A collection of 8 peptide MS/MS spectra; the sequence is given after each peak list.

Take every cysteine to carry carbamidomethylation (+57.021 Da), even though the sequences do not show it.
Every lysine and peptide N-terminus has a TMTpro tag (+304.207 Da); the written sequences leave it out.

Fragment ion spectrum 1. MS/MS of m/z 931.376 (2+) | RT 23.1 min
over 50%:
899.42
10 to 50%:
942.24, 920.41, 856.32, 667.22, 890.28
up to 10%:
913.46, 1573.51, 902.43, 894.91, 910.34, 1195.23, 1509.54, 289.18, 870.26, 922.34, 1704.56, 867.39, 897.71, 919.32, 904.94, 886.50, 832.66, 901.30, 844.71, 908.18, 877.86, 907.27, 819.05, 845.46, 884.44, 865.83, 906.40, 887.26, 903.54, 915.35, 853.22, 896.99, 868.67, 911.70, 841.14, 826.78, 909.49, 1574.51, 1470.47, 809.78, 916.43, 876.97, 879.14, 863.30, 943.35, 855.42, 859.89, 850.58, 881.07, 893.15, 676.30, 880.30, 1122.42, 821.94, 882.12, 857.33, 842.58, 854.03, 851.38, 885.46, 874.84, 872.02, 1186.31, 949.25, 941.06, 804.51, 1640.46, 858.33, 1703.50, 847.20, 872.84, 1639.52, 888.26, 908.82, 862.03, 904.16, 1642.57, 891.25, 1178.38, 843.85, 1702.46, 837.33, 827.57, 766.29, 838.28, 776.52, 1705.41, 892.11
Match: SCDCDPM[+15.9949]GSQDGGR (prob. 90%)
Backbone bonds with an ion: 3 of 13
Annotated peaks: 289.18 -> y3, 920.41 -> y9, 1195.23 -> y11, 667.22 -> b3, 942.24 -> b5, 1573.51 -> b11, 902.43 -> y9-H2O, 922.34 -> precursor-H2O++, 903.54 -> y9-H2O isotope, 943.35 -> b5 isotope, 1574.51 -> b11 isotope

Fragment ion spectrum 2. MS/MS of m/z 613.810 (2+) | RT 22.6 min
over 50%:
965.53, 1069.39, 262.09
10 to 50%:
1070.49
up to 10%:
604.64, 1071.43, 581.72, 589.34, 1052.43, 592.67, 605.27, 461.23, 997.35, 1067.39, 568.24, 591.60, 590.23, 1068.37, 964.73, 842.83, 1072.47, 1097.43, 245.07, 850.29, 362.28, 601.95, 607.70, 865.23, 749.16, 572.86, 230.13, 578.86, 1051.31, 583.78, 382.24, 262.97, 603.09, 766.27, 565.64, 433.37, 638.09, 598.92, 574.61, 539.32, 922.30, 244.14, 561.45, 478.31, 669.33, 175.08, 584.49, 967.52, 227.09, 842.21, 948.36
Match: GVQCTDSR (prob. 99%)
Backbone bonds with an ion: 6 of 7
Annotated peaks: 175.08 -> y1, 262.09 -> y2, 865.23 -> y7, 362.28 -> b1, 461.23 -> b2, 589.34 -> b3, 850.29 -> b5, 965.53 -> b6, 1052.43 -> b7, 245.07 -> y2-NH3, 604.64 -> precursor-H2O++, 590.23 -> b3 isotope

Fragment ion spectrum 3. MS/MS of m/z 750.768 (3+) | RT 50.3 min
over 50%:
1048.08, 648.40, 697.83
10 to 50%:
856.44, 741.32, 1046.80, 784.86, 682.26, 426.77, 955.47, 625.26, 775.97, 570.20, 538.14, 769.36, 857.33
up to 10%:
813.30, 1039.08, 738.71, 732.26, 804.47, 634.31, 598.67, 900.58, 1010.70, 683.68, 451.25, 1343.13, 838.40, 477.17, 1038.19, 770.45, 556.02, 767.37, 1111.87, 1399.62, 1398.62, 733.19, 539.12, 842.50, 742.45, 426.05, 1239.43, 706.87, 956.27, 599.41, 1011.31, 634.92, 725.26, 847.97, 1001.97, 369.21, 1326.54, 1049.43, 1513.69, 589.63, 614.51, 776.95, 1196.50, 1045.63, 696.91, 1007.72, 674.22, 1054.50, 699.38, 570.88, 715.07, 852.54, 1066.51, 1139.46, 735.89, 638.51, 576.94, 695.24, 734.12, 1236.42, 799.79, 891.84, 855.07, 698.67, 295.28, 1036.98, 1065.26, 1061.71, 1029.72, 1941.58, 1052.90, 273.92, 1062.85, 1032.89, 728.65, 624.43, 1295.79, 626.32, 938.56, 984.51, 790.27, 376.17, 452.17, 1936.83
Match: KDTWGVVSSGSSK (prob. 99%)
Backbone bonds with an ion: 12 of 12
Annotated peaks: 451.25 -> y1, 538.14 -> y2, 625.26 -> y3, 682.26 -> y4, 769.36 -> y5, 856.44 -> y6, 955.47 -> y7, 1054.50 -> y8, 1398.62 -> y11, 1513.69 -> y12, 369.21 -> b1++, 852.54 -> b2, 426.77 -> b2++, 477.17 -> b3++, 570.20 -> b4++, 1196.50 -> b5, 598.67 -> b5++, 648.40 -> b6++, 697.83 -> b7++, 741.32 -> b8++, 784.86 -> b9++, 813.30 -> b10++, 900.58 -> b12++, 838.40 -> y6-H2O, 732.26 -> b8-H2O++, 775.97 -> b9-H2O++, 804.47 -> b10-H2O++, 847.97 -> b11-H2O++, 452.17 -> y1 isotope, 539.12 -> y2 isotope, 626.32 -> y3 isotope, 770.45 -> y5 isotope, 857.33 -> y6 isotope, 956.27 -> y7 isotope

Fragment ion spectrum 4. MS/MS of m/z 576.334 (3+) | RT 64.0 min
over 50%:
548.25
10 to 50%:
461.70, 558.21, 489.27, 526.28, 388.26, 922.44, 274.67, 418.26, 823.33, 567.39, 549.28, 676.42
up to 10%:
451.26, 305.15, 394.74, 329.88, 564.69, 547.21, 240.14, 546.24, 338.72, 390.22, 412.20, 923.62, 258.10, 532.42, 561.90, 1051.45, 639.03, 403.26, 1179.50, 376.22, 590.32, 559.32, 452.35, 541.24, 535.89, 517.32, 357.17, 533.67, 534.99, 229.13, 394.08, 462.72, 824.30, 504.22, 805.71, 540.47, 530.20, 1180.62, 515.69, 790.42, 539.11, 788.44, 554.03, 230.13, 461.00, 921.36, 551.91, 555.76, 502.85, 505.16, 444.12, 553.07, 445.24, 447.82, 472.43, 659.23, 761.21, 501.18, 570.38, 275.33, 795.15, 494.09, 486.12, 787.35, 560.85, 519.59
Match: ELEFVEQPK (prob. 99%)
Backbone bonds with an ion: 5 of 8
Annotated peaks: 451.26 -> y1, 548.25 -> y2, 274.67 -> y2++, 547.21 -> b2, 823.33 -> b4, 412.20 -> b4++, 922.44 -> b5, 461.70 -> b5++, 1179.50 -> b7, 590.32 -> b7++, 526.28 -> y6++ or b6++, 676.42 -> y3 or b3, 452.35 -> y1 isotope, 549.28 -> y2 isotope, 824.30 -> b4 isotope, 923.62 -> b5 isotope

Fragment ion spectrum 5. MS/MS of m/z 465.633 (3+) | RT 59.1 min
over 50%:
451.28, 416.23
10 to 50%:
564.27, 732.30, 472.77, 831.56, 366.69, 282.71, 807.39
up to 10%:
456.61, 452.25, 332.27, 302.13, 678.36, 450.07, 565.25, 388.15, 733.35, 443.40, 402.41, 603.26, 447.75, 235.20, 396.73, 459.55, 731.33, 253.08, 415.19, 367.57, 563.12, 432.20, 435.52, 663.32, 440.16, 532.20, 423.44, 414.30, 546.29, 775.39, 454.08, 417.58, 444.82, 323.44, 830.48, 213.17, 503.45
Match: NIAEVIK (prob. 98%)
Backbone bonds with an ion: 4 of 6
Annotated peaks: 451.28 -> y1, 564.27 -> y2, 282.71 -> y2++, 332.27 -> y3++, 396.73 -> y4++, 603.26 -> b3, 732.30 -> b4, 366.69 -> b4++, 831.56 -> b5, 416.23 -> b5++, 472.77 -> b6++, 459.55 -> precursor-H2O+++, 452.25 -> y1 isotope, 565.25 -> y2 isotope, 733.35 -> b4 isotope

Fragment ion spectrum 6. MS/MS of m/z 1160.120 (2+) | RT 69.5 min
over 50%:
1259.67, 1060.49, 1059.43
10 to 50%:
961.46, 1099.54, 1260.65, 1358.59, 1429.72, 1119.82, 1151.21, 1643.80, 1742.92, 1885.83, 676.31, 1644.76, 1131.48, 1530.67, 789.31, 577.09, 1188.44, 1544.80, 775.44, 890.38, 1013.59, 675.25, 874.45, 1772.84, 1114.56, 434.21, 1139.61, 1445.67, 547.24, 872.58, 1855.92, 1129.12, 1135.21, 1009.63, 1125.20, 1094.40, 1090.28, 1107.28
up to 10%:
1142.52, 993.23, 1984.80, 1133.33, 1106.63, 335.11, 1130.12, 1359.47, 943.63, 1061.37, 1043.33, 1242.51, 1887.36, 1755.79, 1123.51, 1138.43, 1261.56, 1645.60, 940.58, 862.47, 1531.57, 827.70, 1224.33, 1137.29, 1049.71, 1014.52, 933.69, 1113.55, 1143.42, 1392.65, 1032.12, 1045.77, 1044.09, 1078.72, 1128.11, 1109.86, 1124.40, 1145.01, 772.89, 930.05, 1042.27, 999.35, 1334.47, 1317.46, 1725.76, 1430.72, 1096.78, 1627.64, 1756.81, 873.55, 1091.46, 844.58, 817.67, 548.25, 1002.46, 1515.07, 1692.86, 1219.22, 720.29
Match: ELQNTAVAEGQVVVLECR (prob. 99%)
Backbone bonds with an ion: 16 of 17
Annotated peaks: 335.11 -> y2, 577.09 -> y4, 676.31 -> y5, 775.44 -> y6, 874.45 -> y7, 1002.46 -> y8, 1059.43 -> y9, 1188.44 -> y10, 1259.67 -> y11, 1358.59 -> y12, 1429.72 -> y13, 1530.67 -> y14, 1772.84 -> y16, 1885.83 -> y17, 434.21 -> b1, 547.24 -> b2, 675.25 -> b3, 789.31 -> b4, 890.38 -> b5, 961.46 -> b6, 1060.49 -> b7, 1131.48 -> b8, 1317.46 -> b10, 1445.67 -> b11, 1544.80 -> b12, 1643.80 -> b13, 1742.92 -> b14, 1855.92 -> b15, 1984.80 -> b16, 1627.64 -> y15-NH3, 1755.79 -> y16-NH3, 872.58 -> b5-H2O, 1043.33 -> b7-NH3, 1113.55 -> b8-H2O, 1114.56 -> b8-NH3, 1725.76 -> b14-NH3, 862.47 -> a5, 943.63 -> y17++ or b6-H2O, 1242.51 -> b9-H2O or y11-NH3, 1151.21 -> precursor-H2O++, 548.25 -> b2 isotope, 1061.37 -> b7 isotope, 1359.47 -> y12 isotope, 1430.72 -> y13 isotope, 1531.57 -> y14 isotope, 1756.81 -> y16-NH3 isotope

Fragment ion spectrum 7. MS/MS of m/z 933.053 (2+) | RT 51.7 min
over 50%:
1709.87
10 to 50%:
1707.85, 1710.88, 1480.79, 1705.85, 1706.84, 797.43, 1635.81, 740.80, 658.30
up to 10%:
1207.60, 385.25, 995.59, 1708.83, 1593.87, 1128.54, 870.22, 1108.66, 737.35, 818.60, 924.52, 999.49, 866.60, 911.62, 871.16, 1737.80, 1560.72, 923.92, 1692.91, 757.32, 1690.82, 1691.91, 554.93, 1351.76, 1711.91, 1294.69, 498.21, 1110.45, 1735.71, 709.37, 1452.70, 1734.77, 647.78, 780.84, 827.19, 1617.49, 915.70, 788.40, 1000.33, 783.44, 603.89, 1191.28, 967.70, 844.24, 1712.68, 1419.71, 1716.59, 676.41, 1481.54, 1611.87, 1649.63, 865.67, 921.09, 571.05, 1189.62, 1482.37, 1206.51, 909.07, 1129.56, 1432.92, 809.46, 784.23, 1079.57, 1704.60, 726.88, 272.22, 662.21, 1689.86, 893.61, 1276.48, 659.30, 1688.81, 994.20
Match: KEELVSGELPR (prob. 99%)
Backbone bonds with an ion: 10 of 10
Annotated peaks: 385.25 -> y3, 658.30 -> y6, 757.32 -> y7, 999.49 -> y9, 1128.54 -> y10, 737.35 -> b1, 866.60 -> b2, 995.59 -> b3, 1108.66 -> b4, 1207.60 -> b5, 1294.69 -> b6, 1351.76 -> b7, 1480.79 -> b8, 740.80 -> b8++, 1593.87 -> b9, 797.43 -> b9++, 1690.82 -> b10, 1110.45 -> y10-H2O, 709.37 -> a1, 923.92 -> precursor-H2O++, 659.30 -> y6 isotope, 1000.33 -> y9 isotope, 1129.56 -> y10 isotope, 1691.91 -> b10 isotope

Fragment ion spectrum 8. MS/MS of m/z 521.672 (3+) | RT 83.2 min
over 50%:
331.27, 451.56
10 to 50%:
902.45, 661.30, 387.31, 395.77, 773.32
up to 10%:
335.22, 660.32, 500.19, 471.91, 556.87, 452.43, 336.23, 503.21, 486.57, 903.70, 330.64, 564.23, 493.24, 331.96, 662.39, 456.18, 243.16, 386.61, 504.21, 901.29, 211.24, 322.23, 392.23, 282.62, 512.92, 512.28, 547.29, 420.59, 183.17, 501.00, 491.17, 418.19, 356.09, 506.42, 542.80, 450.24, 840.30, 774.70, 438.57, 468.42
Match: LEILEPLK (prob. 99%)
Backbone bonds with an ion: 4 of 7
Annotated peaks: 661.30 -> y3, 331.27 -> y3++, 395.77 -> y4++, 660.32 -> b3, 773.32 -> b4, 387.31 -> b4++, 902.45 -> b5, 556.87 -> b7++, 662.39 -> y3 isotope

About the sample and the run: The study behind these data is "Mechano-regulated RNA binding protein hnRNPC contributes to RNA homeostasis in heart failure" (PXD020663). Source organism: Homo sapiens. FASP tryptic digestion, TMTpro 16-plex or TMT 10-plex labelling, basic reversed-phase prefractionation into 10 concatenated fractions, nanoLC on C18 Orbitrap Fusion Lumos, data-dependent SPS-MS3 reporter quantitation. Cleaved with trypsin. Acquisition: CID on Orbitrap Fusion Lumos. Fragments were measured at unit resolution, so match them within 0.5 m/z.